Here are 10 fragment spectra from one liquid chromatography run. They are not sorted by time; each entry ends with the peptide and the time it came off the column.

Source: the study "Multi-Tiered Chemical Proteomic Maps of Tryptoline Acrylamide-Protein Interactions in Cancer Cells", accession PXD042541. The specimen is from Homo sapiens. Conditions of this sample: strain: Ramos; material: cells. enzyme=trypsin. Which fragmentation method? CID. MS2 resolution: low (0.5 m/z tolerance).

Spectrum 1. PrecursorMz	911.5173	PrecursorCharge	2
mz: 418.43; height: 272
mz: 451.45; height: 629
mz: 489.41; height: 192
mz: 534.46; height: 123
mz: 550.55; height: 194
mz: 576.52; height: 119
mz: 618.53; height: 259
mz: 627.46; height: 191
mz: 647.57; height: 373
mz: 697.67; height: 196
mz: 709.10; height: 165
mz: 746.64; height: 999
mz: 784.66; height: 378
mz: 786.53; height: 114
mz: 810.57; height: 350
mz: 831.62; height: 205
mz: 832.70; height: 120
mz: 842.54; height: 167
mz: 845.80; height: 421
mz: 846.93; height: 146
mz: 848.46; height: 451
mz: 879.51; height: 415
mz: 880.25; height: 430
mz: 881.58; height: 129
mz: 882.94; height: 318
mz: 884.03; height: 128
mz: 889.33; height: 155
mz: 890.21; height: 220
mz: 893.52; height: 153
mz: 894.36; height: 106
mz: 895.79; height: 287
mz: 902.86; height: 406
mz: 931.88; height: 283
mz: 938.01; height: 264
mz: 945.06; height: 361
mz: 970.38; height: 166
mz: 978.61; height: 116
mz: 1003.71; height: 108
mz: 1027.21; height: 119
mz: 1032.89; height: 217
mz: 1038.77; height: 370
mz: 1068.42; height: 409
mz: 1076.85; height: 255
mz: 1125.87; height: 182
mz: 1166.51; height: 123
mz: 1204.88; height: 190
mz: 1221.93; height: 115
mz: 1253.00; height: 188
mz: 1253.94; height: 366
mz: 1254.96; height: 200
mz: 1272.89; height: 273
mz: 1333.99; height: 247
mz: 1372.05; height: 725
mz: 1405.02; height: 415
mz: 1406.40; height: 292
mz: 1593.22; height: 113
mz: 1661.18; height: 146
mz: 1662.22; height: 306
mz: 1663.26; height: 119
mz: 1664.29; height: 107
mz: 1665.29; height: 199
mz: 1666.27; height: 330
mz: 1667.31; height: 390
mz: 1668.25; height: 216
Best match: [+304.2071]-LAEQYESFVK[+304.2071], probability 0.99
Peak labels:
451.45	y1 +K[+304.2071]
550.55	y2 +V
697.67	y3 +F
784.66	y4 +S
1076.85	y6 +YE
1204.88	y7 +Q
1333.99	y8 +E
1405.02	y9 +A
418.43	b1 +[+304.2071]-L
489.41	b2 +A
618.53	b3 +E
746.64	b4 +Q
1038.77	b6 +YE
1125.87	b7 +S
1272.89	b8 +F
1372.05	b9 +V
895.79	y5-H2O
902.86	precursor-H2O++
RT: 80.9 min

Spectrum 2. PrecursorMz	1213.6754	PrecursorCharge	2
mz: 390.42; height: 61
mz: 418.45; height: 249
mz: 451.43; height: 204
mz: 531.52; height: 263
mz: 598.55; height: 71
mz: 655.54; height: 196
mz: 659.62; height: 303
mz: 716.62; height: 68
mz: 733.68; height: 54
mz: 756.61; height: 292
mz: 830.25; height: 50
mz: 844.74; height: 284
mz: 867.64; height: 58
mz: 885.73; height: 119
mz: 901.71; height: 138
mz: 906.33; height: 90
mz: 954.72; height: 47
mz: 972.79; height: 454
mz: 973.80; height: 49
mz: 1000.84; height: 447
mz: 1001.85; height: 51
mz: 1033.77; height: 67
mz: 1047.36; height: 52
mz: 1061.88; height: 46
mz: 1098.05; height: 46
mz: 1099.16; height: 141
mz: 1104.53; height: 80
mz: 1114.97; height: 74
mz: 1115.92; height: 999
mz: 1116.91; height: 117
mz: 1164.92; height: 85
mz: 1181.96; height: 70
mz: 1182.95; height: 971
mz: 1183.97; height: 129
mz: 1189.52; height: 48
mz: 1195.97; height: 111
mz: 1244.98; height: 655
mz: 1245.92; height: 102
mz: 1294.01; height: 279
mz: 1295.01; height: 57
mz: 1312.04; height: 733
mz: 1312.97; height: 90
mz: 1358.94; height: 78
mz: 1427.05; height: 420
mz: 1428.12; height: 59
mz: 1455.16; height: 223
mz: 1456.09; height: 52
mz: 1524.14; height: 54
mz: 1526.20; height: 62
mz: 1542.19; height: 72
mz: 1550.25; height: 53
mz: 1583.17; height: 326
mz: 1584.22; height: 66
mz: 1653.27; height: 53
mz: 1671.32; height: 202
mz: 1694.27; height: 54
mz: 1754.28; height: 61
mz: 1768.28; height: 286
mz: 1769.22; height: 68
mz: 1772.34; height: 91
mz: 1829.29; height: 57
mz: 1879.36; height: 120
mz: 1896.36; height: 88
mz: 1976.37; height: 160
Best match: [+304.2071]-IIQGQGVDEPLSETGFK[+304.2071], probability 0.99
Peak labels:
451.43	y1 +K[+304.2071]
598.55	y2 +F
655.54	y3 +G
756.61	y4 +T
885.73	y5 +E
972.79	y6 +S
1182.95	y8 +PL
1312.04	y9 +E
1427.05	y10 +D
1526.20	y11 +V
1583.17	y12 +G
1768.28	y14 +GQ
1896.36	y15 +Q
418.45	b1 +[+304.2071]-I
531.52	b2 +I
659.62	b3 +Q
716.62	b4 +G
844.74	b5 +Q
901.71	b6 +G
1000.84	b7 +V
1115.92	b8 +D
1244.98	b9 +E
1455.16	b11 +PL
1542.19	b12 +S
1671.32	b13 +E
1772.34	b14 +T
1829.29	b15 +G
1976.37	b16 +F
867.64	y5-H2O
954.72	y6-H2O
1164.92	y8-H2O
1294.01	y9-H2O
1694.27	y13-NH3
1098.05	b8-H2O
1524.14	b12-H2O
1653.27	b13-H2O
1754.28	b14-H2O
390.42	a1
973.80	y6 isotope
1001.85	b7 isotope
1116.91	b8 isotope
1183.97	y8 isotope
1245.92	b9 isotope
1312.97	y9 isotope
1428.12	y10 isotope
1456.09	b11 isotope
1584.22	y12 isotope
1769.22	y14 isotope
RT: 91.8 min

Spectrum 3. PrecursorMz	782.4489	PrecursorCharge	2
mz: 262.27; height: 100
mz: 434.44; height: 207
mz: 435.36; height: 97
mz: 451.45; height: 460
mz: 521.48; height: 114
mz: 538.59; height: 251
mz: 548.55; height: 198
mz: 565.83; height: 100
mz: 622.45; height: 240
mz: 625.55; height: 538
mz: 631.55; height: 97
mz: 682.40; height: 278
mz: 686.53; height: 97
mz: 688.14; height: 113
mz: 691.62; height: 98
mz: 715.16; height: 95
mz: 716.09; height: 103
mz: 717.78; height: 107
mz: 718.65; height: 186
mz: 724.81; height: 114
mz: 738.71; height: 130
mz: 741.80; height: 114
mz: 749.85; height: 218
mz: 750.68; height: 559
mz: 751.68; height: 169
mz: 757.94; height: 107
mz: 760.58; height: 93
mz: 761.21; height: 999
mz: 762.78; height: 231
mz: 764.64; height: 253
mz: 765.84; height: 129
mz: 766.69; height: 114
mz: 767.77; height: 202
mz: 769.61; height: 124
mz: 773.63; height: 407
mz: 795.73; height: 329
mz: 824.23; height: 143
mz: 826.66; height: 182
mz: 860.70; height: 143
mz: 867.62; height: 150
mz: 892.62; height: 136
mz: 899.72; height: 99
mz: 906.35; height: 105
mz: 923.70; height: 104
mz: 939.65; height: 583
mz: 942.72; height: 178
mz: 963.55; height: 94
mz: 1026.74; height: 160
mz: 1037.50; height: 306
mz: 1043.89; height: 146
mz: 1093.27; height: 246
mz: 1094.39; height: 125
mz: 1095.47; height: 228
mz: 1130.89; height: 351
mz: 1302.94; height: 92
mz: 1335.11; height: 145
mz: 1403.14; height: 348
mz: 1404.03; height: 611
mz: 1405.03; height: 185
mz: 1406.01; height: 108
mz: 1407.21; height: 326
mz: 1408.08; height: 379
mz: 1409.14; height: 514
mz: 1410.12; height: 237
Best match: [+304.2071]-ESTFGISSK[+304.2071], probability 0.99
Peak labels:
451.45	y1 +K[+304.2071]
538.59	y2 +S
625.55	y3 +S
738.71	y4 +I
795.73	y5 +G
942.72	y6 +F
1043.89	y7 +T
1130.89	y8 +S
434.44	b1 +[+304.2071]-E
521.48	b2 +S
622.45	b3 +T
769.61	b4 +F
826.66	b5 +G
939.65	b6 +I
1026.74	b7 +S
773.63	precursor-H2O++
RT: 41.9 min

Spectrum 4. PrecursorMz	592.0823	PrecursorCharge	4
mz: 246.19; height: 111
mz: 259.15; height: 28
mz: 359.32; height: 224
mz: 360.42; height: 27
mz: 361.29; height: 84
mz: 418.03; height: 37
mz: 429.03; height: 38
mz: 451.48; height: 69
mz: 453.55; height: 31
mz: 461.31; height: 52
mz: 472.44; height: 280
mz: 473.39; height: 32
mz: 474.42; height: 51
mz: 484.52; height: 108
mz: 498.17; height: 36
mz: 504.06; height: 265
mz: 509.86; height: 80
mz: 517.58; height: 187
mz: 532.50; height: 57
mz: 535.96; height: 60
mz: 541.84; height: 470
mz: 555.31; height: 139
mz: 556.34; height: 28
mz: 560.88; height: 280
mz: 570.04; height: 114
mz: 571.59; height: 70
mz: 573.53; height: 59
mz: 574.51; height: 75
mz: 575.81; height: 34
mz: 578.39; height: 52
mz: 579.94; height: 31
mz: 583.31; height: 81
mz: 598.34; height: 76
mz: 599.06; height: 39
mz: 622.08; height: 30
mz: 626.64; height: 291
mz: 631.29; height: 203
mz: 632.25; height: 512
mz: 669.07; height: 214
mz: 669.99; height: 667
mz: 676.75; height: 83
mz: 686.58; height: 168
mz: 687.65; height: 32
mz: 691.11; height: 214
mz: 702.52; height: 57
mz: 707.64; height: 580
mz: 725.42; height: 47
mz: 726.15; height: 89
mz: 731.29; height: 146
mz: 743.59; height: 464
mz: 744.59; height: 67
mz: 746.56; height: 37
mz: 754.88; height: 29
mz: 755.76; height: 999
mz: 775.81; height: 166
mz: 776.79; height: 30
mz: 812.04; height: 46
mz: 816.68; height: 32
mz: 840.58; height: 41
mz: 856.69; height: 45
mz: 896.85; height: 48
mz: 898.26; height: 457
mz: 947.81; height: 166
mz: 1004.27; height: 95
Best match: [+304.2071]-RQESGYLIEEIGDVLLAR, probability 0.99
Peak labels:
246.19	y2 +AR
359.32	y3 +L
472.44	y4 +L
571.59	y5 +V
686.58	y6 +D
743.59	y7 +G
856.69	y8 +I
570.04	b7++
626.64	b8++ +I
691.11	b9++ +E
755.76	b10++ +E
812.04	b11++ +I
840.58	b12++ +G
898.26	b13++ +D
947.81	b14++ +V
1004.27	b15++ +L
484.52	y9-H2O++
360.42	y3 isotope
473.39	y4 isotope
687.65	y6 isotope
744.59	y7 isotope
RT: 139.6 min

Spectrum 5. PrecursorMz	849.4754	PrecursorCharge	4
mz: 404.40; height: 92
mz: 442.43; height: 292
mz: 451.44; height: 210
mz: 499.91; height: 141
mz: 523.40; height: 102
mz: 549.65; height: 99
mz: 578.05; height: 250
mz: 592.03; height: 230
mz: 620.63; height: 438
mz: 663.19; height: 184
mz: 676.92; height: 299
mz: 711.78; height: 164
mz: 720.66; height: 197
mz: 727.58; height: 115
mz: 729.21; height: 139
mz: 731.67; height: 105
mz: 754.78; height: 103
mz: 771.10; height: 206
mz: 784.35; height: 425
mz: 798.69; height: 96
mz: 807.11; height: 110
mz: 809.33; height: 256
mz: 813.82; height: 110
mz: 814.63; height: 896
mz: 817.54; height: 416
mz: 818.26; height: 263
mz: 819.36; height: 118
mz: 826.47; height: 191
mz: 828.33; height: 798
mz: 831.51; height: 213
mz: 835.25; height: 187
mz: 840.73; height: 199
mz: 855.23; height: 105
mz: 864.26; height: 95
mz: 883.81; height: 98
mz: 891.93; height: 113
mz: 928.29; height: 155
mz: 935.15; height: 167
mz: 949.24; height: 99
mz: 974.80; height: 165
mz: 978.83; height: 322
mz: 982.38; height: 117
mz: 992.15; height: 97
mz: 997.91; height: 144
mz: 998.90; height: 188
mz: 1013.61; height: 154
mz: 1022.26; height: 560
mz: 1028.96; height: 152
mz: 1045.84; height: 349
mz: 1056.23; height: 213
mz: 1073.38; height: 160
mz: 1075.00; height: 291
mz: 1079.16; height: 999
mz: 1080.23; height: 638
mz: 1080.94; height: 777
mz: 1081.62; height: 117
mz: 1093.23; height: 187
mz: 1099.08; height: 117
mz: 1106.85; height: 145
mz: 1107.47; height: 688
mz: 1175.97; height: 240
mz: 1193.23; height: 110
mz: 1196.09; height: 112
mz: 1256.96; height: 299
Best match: [+304.2071]-VQAQENAHGLSSSLQSNELVDK[+304.2071]K[+304.2071], probability 0.99
Peak labels:
451.44	y1 +K[+304.2071]
883.81	y2 +K[+304.2071]
442.43	y2++
499.91	y3++ +D
727.58	y7++
771.10	y8++ +S
935.15	y11++ +SLQ
978.83	y12++ +S
1022.26	y13++ +S
1107.47	y15++ +GL
1175.97	y16++ +H
784.35	y16+++
404.40	b1 +[+304.2071]-V
592.03	b8++
620.63	b9++ +G
676.92	b10++ +L
720.66	b11++ +S
864.26	b14++ +SSL
928.29	b15++ +Q
1093.23	b18++ +SNE
1256.96	b21++ +LVD
RT: 47.4 min

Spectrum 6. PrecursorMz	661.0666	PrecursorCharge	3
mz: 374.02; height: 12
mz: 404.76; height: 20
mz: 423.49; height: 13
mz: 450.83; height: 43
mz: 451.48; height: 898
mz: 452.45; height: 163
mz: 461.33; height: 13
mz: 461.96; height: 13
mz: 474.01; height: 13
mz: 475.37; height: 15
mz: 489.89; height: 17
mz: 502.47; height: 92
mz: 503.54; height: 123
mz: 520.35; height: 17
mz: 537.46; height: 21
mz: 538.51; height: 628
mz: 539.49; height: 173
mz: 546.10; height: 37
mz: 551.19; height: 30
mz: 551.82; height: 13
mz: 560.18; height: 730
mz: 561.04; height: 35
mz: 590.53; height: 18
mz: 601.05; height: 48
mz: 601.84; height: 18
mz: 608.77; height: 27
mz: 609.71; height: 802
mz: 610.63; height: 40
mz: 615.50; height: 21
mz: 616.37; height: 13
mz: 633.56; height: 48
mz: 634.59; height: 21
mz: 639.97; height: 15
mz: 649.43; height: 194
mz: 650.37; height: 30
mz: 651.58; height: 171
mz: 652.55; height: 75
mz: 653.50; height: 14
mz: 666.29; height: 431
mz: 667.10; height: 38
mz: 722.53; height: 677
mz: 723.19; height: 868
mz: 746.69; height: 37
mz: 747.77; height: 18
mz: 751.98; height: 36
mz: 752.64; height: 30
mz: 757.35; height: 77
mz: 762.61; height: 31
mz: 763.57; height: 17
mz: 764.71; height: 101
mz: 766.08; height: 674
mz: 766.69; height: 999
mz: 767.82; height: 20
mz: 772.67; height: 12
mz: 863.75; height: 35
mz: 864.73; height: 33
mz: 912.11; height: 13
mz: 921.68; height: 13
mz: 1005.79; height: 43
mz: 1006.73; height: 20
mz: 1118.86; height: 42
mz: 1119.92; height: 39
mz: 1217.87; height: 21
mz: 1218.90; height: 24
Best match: [+304.2071]-QSLEENIVILSK[+304.2071], probability 0.99
Peak labels:
451.48	y1 +K[+304.2071]
538.51	y2 +S
651.58	y3 +L
764.71	y4 +I
863.75	y5 +V
546.10	y7++ +NI
762.61	b4
1005.79	b6 +EN
503.54	b6++
1118.86	b7 +I
560.18	b7++
1217.87	b8 +V
609.71	b8++
666.29	b9++ +I
722.53	b10++ +L
766.08	b11++ +S
746.69	y4-H2O
502.47	b2-H2O
615.50	b3-H2O
452.45	y1 isotope
539.49	y2 isotope
652.55	y3 isotope
747.77	y4-H2O isotope
763.57	b4 isotope
1006.73	b6 isotope
RT: 94.6 min

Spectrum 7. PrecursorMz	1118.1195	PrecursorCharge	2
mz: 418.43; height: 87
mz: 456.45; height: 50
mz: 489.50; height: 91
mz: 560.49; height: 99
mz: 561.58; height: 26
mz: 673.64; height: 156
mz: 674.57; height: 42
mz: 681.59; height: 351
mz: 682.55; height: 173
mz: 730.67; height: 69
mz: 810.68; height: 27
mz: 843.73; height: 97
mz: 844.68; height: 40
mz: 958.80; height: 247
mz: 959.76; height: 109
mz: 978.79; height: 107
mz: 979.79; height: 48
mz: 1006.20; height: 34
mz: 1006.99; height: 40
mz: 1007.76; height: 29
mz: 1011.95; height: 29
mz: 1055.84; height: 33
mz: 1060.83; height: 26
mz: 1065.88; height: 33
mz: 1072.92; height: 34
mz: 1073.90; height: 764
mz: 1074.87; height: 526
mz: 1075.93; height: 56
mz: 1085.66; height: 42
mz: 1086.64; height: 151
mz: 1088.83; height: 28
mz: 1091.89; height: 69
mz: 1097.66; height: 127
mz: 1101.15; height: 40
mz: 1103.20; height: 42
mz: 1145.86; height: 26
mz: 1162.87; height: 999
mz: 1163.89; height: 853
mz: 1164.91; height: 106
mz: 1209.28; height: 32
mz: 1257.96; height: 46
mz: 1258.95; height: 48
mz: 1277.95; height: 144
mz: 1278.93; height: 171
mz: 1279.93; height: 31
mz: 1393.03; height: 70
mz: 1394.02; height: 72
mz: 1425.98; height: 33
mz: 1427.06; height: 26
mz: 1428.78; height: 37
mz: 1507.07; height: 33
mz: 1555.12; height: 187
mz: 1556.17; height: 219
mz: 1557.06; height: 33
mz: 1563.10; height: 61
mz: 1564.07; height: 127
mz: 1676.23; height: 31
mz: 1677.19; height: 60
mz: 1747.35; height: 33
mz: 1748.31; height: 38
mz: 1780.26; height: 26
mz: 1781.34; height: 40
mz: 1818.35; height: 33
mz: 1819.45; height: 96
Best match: [+304.2071]-LAALGLDDPSPAEPGAPALR, probability 0.99
Peak labels:
456.45	y4
681.59	y7 +PGA
810.68	y8 +E
978.79	y10 +PA
1065.88	y11 +S
1162.87	y12 +P
1277.95	y13 +D
1393.03	y14 +D
1563.10	y16 +GL
1676.23	y17 +L
418.43	b1 +[+304.2071]-L
489.50	b2 +A
560.49	b3 +A
673.64	b4 +L
730.67	b5 +G
843.73	b6 +L
958.80	b7 +D
1073.90	b8 +D
1257.96	b10 +PS
1425.98	b12 +PA
1555.12	b13 +E
1780.26	b16 +PGA
1145.86	y12-NH3
1055.84	b8-H2O
561.58	b3 isotope
674.57	b4 isotope
682.55	y7 isotope
844.68	b6 isotope
959.76	b7 isotope
979.79	y10 isotope
1074.87	b8 isotope
1163.89	y12 isotope
1394.02	y14 isotope
1427.06	b12 isotope
1556.17	b13 isotope
RT: 105.5 min

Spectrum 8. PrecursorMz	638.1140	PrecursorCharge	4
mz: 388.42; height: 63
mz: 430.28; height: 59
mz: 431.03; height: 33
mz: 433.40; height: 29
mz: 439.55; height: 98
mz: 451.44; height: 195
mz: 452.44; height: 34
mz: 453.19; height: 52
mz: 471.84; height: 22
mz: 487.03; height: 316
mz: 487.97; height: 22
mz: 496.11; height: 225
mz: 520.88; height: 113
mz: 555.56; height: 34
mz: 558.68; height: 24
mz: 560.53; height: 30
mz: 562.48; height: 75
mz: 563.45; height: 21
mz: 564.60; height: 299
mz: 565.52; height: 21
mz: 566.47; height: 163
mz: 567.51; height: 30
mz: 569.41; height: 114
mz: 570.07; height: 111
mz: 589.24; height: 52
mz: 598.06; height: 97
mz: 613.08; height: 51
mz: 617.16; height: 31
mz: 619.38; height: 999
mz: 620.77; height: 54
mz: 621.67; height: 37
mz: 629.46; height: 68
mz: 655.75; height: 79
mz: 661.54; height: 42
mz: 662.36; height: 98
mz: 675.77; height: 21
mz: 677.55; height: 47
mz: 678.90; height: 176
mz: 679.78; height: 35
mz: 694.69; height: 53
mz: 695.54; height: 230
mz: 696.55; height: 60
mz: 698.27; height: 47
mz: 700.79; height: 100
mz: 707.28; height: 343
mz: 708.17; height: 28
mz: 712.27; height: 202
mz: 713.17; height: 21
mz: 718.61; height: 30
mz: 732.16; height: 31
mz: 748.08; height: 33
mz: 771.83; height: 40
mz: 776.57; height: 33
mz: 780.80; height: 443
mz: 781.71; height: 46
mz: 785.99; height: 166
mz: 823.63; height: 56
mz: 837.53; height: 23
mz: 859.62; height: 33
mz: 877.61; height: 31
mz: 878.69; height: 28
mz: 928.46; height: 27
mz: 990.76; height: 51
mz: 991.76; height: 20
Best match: [+304.2071]-DAAVDTLFGDLK[+304.2071]EDK[+304.2071], probability 0.99
Peak labels:
451.44	y1 +K[+304.2071]
566.47	y2 +D
695.54	y3 +E
564.60	y4++ +K[+304.2071]
678.90	y6++ +DL
707.28	y7++ +G
780.80	y8++ +F
520.88	y8+++
562.48	b3 +[+304.2071]-DAA
661.54	b4 +V
776.57	b5 +D
877.61	b6 +T
439.55	b6++
990.76	b7 +L
496.11	b7++
569.41	b8++ +F
598.06	b9++ +G
712.27	b11++ +DL
487.03	b7-H2O++
452.44	y1 isotope
563.45	b3 isotope
567.51	y2 isotope
696.55	y3 isotope
991.76	b7 isotope
RT: 106.0 min

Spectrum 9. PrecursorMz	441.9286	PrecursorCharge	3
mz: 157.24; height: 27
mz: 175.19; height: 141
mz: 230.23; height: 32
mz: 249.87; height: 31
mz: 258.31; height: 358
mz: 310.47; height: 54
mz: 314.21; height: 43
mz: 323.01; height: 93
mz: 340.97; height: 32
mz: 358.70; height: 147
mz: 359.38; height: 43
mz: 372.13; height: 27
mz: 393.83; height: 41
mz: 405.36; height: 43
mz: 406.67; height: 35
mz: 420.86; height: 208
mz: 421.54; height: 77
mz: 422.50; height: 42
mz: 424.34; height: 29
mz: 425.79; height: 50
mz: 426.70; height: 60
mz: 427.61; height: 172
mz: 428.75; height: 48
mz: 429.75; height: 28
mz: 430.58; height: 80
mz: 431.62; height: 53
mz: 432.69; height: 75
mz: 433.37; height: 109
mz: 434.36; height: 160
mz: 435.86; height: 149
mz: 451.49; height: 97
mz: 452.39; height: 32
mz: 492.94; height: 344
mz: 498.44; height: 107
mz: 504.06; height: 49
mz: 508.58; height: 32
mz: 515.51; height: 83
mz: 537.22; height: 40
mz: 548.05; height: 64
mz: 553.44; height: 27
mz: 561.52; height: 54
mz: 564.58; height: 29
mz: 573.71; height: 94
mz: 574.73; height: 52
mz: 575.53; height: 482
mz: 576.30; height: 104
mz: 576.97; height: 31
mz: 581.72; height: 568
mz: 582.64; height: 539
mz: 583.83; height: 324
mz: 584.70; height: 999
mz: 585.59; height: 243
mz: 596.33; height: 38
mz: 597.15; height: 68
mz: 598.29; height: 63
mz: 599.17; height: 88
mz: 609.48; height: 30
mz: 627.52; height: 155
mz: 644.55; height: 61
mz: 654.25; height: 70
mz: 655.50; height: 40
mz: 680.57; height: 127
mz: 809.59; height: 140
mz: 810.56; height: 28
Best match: [+304.2071]-EFVEALRR, probability 0.99
Peak labels:
175.19	y1 +R
515.51	y4 +ALR
258.31	y4++
644.55	y5 +E
323.01	y5++
434.36	b1 +[+304.2071]-E
680.57	b3 +FV
809.59	b4 +E
405.36	b4++
575.53	b7++ +ALR
498.44	y4-NH3
627.52	y5-NH3
553.44	a2
810.56	b4 isotope
RT: 30.4 min

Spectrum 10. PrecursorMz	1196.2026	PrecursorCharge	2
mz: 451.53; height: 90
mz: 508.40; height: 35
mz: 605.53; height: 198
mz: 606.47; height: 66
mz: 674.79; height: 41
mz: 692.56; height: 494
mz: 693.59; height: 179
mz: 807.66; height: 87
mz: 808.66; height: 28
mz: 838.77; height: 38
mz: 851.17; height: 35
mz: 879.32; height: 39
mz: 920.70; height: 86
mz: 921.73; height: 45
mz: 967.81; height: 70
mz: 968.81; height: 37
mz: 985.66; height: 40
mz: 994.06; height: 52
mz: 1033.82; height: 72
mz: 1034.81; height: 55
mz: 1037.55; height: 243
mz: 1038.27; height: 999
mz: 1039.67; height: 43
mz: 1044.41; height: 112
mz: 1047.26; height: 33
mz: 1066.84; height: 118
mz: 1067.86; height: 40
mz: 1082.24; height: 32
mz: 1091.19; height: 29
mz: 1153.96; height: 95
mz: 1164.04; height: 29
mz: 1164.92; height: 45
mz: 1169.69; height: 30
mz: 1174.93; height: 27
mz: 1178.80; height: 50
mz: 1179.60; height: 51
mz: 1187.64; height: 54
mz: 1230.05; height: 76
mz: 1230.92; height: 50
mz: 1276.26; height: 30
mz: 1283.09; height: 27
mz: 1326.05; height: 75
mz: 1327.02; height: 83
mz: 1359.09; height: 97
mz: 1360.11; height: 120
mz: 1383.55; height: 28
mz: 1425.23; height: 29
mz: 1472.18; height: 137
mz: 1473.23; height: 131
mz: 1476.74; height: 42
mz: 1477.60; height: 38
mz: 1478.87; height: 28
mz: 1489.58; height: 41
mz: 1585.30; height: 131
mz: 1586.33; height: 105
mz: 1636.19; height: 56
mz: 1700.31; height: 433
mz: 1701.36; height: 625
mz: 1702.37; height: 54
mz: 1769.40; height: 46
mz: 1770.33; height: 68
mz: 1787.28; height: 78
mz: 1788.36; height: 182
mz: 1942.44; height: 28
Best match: [+304.2071]-TK[+304.2071]EVYELLDSPGK[+304.2071], probability 0.99
Peak labels:
451.53	y1 +K[+304.2071]
605.53	y3 +PG
692.56	y4 +S
807.66	y5 +D
920.70	y6 +L
1033.82	y7 +L
1326.05	y9 +YE
994.06	y12++ +K[+304.2071]EV
838.77	b2 +[+304.2071]-TK[+304.2071]
967.81	b3 +E
1066.84	b4 +V
1230.05	b5 +Y
1359.09	b6 +E
1472.18	b7 +L
1585.30	b8 +L
1700.31	b9 +D
1787.28	b10 +S
674.79	y4-H2O
1769.40	b10-H2O
1770.33	b10-NH3
1187.64	precursor-H2O++
606.47	y3 isotope
693.59	y4 isotope
808.66	y5 isotope
921.73	y6 isotope
968.81	b3 isotope
1034.81	y7 isotope
1067.86	b4 isotope
1230.92	b5 isotope
1473.23	b7 isotope
1586.33	b8 isotope
RT: 79.3 min